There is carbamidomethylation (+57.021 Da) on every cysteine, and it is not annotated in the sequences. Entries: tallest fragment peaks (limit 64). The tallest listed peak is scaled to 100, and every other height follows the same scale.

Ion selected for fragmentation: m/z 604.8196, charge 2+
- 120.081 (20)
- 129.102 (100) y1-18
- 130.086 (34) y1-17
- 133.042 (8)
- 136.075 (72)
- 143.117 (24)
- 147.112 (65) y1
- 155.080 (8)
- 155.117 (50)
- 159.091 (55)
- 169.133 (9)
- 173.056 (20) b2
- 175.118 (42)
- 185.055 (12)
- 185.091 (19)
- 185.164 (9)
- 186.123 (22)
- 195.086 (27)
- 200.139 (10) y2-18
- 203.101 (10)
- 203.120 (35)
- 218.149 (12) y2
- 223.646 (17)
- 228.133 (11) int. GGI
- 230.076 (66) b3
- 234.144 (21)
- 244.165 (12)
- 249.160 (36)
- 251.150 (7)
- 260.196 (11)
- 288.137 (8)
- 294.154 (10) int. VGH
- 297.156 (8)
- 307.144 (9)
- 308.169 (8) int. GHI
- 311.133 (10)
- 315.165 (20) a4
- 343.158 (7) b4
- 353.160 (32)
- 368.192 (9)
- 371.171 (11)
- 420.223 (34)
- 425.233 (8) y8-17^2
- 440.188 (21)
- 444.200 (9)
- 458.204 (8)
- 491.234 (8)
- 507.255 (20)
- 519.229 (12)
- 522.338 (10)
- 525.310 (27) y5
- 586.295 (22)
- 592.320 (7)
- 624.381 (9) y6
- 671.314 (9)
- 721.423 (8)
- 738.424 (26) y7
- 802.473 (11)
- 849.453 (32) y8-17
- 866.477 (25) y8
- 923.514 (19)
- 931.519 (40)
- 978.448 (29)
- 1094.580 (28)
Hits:
1. DGGIQNVGHIAK, probability 0.99
Chemical formula: C51H85N17O17
Mass error: -5.2 ppm
Intensity explained: 35%
Backbone bonds with an ion: 8 of 11
Species: Mus musculus

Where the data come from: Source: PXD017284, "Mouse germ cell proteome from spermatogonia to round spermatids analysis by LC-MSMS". The sample was prepared from Mus musculus. The sample: material: male germ cells; fraction: fraction 5. Enzymatic digestion was performed using trypsin. Acquisition details: instrument Q Exactive HF, fragmentation HCD.